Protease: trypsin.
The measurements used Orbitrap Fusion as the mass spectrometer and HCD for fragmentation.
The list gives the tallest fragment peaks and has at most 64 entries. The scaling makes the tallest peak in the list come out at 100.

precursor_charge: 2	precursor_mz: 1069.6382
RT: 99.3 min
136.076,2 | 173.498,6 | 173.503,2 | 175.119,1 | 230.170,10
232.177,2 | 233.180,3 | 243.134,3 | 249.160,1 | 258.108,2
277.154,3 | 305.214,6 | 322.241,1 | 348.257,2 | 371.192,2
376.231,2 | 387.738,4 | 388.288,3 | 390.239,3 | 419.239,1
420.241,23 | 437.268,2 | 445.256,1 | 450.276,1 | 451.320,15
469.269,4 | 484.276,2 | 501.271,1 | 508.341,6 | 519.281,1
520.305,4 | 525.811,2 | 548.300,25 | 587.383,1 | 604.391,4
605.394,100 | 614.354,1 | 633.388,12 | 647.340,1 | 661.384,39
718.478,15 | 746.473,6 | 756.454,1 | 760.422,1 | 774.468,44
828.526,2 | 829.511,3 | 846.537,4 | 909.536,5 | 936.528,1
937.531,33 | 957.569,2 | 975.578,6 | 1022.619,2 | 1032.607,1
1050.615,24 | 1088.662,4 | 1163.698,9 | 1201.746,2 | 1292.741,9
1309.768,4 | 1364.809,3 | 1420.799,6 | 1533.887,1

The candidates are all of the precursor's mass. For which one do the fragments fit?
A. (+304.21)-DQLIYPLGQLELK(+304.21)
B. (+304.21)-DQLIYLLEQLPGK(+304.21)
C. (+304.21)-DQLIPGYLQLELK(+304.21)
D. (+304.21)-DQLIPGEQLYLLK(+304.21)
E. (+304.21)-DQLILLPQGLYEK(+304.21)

B. Ion types: b and y; matched: 8 for A, 19 for B, 6 for C, 6 for D and 6 for E.

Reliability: confident
What each peak is: y1 (451.320), y2 (508.341), y3 (605.394), y4 (718.478), y5 (846.537), y6 (975.578), y7 (1088.662), y8 (1201.746), y9 (1364.809), b1 (420.241), b2 (548.300), b3 (661.384), b4 (774.468), b5 (937.531), b6 (1050.615), b7 (1163.698), b8 (1292.741), b9 (1420.799), b10 (1533.887), y3-18 (587.383), y5-17 (829.511), y6-18 (957.569), b4-18 (756.454), b6-18 (1032.607), a2 (520.305), a3 (633.388), a4 (746.473), a5 (909.536), a6 (1022.619), int LE (243.134), int IY-28 (249.160), int EQ (258.108), int IY (277.154), int LEQ (371.192), int LIY (390.239), int LLEQ (484.276), int YLLE (519.281), imm Y (136.076), cleaved tag (305.214)